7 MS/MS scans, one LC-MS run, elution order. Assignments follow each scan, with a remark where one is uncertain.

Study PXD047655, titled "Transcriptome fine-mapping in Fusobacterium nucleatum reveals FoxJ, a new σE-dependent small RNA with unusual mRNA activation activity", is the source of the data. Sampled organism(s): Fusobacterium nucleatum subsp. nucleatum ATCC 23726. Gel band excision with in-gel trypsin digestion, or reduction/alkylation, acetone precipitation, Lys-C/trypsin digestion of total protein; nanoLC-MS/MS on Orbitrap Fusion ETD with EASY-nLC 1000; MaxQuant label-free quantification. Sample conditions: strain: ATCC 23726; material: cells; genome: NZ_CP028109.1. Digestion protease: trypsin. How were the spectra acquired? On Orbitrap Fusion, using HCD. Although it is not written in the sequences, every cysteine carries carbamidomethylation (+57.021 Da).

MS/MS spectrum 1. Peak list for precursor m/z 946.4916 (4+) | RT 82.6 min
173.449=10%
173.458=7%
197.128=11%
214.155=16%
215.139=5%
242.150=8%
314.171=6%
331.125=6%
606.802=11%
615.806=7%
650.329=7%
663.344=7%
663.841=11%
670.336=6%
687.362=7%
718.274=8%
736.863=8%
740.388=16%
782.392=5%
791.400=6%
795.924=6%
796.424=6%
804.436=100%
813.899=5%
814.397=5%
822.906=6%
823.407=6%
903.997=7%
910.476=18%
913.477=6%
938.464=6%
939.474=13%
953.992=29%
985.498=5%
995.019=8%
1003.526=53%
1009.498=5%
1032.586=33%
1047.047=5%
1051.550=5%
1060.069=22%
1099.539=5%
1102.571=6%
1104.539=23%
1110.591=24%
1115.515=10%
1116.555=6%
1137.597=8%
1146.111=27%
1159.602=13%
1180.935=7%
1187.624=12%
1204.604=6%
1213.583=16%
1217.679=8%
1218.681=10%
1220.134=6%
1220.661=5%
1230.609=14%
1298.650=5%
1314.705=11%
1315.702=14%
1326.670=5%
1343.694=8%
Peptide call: QLGMTRPAFGGNLM[Oxidation]ATIVSPDHRPQMATVRPGVMK with an M+2 precursor - fairly confident, 90%
Assigned peaks:
1314.705 y12
804.436 y14++
910.476 y16++
953.992 y17++
1003.526 y18++
1060.069 y19++
1110.591 y20++
1146.111 y21++
242.150 b2
687.362 b6
1116.555 b11
1230.609 b12
615.806 b12++
1343.694 b13
795.924 y14-NH3++
995.019 y18-NH3++
1051.550 y19-NH3++
1137.597 y21-NH3++
670.336 b6-NH3
985.498 b9-NH3
1099.539 b11-NH3
1213.583 b12-NH3
606.802 b12-H2O++
1326.670 b13-NH3
663.344 b13-H2O++
663.841 b13-NH3++
736.863 b14-H2O++
822.906 b16-H2O++
214.155 a2
1315.702 a13
197.128 TI-H2O internal
215.139 TI internal
796.424 y14-NH3++ M+1
823.407 b16-H2O++ M+1

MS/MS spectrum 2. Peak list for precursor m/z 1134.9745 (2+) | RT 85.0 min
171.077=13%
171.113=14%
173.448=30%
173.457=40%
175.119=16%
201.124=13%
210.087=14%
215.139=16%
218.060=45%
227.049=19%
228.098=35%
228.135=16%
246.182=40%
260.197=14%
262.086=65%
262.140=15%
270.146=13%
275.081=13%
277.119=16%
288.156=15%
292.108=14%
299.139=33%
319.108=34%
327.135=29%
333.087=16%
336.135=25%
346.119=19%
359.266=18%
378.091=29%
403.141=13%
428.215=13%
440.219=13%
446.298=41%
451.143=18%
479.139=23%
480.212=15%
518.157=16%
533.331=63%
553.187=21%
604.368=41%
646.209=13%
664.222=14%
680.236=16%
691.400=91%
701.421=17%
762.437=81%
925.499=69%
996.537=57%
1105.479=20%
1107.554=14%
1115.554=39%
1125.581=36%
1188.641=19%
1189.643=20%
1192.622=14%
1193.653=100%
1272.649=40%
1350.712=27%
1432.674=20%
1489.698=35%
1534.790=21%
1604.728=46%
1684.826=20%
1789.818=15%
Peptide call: TCGCGQN[Deamidated]GCFEAYASASSLVK with an M+1 precursor - fairly confident, 90%
Assigned peaks:
246.182 y2
359.266 y3
446.298 y4
533.331 y5
604.368 y6
691.400 y7
762.437 y8
925.499 y9
996.537 y10
1125.581 y11
1272.649 y12
1432.674 y13
1489.698 y14
1604.728 y15
1789.818 y17
262.086 b2
319.108 b3
479.139 b4
664.222 b6
646.209 b6-H2O
451.143 a4
201.124 SL internal
218.060 CG internal
270.146 SSL-H2O internal
275.081 GCG internal
277.119 FE internal
288.156 SSL internal
333.087 N[Deamidated]GC internal
346.119 CGQ internal
378.091 CGC internal
403.141 GCGQ internal

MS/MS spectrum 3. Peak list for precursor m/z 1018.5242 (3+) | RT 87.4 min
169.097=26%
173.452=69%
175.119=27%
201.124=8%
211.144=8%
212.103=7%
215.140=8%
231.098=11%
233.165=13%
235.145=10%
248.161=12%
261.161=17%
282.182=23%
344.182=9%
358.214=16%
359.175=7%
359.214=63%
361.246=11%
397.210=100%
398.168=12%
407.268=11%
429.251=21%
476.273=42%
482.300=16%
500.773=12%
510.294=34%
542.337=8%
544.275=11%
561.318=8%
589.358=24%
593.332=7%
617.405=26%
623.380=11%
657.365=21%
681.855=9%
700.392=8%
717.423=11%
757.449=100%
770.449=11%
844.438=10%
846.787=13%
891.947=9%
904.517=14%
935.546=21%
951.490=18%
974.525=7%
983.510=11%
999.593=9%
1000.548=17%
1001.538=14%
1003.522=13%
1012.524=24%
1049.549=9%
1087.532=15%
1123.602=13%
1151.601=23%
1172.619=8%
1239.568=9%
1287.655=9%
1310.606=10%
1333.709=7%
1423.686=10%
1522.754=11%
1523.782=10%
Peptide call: YVHDNGRLPVPNFSAGGVATPADAALMRR with an M+1 precursor - fairly confident, 90%
Assigned peaks:
175.119 y1
717.423 y6
359.214 y6++
1000.548 y9
500.773 y9++
1172.619 y11
951.490 y19++
1049.549 y21++
1151.601 b10
681.855 b12++
700.392 y6-NH3
983.510 y9-NH3
1287.655 b26-NH3++
235.145 a2
1123.602 a10
1012.524 precursor-NH3+++
359.175 PNF internal
407.268 LPVP internal

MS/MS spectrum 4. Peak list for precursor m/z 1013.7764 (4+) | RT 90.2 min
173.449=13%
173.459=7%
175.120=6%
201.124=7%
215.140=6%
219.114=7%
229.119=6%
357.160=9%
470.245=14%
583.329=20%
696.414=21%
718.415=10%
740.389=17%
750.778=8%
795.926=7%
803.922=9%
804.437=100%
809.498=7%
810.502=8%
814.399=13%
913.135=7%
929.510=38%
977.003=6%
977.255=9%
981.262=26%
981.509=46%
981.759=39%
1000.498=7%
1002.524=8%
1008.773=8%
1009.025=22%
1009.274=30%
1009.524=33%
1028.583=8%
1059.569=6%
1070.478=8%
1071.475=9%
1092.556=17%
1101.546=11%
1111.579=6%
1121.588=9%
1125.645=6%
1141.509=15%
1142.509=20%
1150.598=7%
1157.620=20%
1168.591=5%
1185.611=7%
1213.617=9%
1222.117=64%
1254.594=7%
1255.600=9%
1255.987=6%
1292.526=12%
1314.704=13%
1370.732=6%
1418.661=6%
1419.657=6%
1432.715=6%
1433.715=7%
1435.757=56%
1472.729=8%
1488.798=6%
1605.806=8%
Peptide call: ERQLGMTRPAFGGNLMATIVSPDHRPQMATVRPGVMK with an M+2 precursor - tentative, 45%; or none of these - tentative, 55%
Assigned peaks:
1314.704 y12
804.437 y14++
1222.117 b23++
795.926 y14-NH3++
1213.617 b23-NH3++
1472.729 b27-NH3++
1008.773 precursor-H2O++++
1009.025 precursor-NH3++++
357.160 PQM internal
1009.274 precursor-NH3++++ M+1
1009.524 precursor-NH3++++ M+2

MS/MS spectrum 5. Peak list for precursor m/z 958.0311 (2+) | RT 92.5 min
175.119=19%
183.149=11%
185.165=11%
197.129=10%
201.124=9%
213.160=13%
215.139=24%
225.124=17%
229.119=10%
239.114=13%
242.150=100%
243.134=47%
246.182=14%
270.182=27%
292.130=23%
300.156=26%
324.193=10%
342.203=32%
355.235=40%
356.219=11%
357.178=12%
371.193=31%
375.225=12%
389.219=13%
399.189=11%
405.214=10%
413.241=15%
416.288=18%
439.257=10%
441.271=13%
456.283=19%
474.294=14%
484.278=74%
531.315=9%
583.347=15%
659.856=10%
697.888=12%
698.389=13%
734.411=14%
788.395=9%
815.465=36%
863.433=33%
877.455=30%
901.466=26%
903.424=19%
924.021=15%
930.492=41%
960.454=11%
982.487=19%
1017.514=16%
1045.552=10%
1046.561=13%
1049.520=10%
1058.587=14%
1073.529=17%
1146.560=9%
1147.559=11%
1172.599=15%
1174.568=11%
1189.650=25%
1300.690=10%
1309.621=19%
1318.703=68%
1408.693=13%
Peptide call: LQLEIPYKN[Deamidated]GQVDGLVK - confident, 99%
Assigned peaks:
246.182 y2
416.288 y4
531.315 y5
815.465 y8
930.492 y9
1058.587 y10
1318.703 y12
659.856 y12++
242.150 b2
355.235 b3
484.278 b4
1300.690 y12-H2O
225.124 b2-NH3
456.283 a4
270.182 GLV internal
356.219 LEI internal
371.193 QLE internal
389.219 PYK internal

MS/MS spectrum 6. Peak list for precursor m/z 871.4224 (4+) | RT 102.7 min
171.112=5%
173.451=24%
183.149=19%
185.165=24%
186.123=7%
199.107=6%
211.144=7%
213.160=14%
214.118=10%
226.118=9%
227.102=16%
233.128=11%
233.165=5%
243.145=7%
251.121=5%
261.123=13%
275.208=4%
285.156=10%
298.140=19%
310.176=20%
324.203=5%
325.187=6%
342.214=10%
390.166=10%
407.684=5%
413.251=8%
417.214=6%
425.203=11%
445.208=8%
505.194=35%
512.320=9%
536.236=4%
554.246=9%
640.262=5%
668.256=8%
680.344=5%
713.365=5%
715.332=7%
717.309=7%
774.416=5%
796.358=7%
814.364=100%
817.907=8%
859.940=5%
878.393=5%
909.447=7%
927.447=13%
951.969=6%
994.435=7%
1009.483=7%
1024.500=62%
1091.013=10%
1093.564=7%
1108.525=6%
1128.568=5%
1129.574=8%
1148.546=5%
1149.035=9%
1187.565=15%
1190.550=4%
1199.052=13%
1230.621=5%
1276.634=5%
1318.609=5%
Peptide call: KNVAVFDTAFHQTMKPEAFMYPLPYEDYK with an M+2 precursor - fairly confident, 95%
Assigned peaks:
310.176 y2
425.203 y3
554.246 y4
717.309 y5
814.364 y6
407.684 y6++
927.447 y7
1024.500 y8
1187.565 y9
1318.609 y10
243.145 b2
342.214 b3
413.251 b4
512.320 b5
774.416 b7
1093.564 b10
1230.621 b11
859.940 b15++
536.236 y4-H2O
796.358 y6-H2O
226.118 b2-NH3
324.203 b3-H2O
325.187 b3-NH3
171.112 VA internal
183.149 PL-CO internal
186.123 NV-CO internal
199.107 PE-CO internal
211.144 PL internal
214.118 NV internal
227.102 PE internal
233.128 YP-CO internal
261.123 YP internal
285.156 NVA internal
298.140 PEA internal
390.166 PYE internal
445.208 PEAF internal
505.194 PYED internal
668.256 PYEDY internal
715.332 PLPYED internal

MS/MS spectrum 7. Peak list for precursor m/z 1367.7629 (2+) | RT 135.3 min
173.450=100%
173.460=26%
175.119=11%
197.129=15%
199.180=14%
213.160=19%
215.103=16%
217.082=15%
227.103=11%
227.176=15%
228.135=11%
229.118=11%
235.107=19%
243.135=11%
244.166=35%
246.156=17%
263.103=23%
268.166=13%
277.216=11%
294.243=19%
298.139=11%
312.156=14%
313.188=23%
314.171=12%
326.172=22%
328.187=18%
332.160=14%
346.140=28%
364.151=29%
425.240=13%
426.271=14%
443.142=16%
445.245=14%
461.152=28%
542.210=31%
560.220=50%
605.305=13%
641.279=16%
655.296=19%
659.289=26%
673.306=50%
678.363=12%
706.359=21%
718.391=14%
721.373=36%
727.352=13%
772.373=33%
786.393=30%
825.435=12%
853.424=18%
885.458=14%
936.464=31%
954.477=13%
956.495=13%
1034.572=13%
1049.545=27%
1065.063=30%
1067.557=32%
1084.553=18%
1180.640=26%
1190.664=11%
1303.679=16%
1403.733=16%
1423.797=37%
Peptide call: VSEEDVLIAQLIPSFLGGFFTIIPK with an M+1 precursor - fairly confident, 90%
Assigned peaks:
244.166 y2
1423.797 y13
560.220 b5
659.289 b6
772.373 b7
885.458 b8
956.495 b9
1084.553 b10
298.139 b3-H2O
542.210 b5-H2O
641.279 b6-H2O
228.135 LGG internal
313.188 IAQ internal
328.187 DVL internal
332.160 PSF internal
426.271 LIAQ internal
445.245 IPSF internal
461.152 SEED internal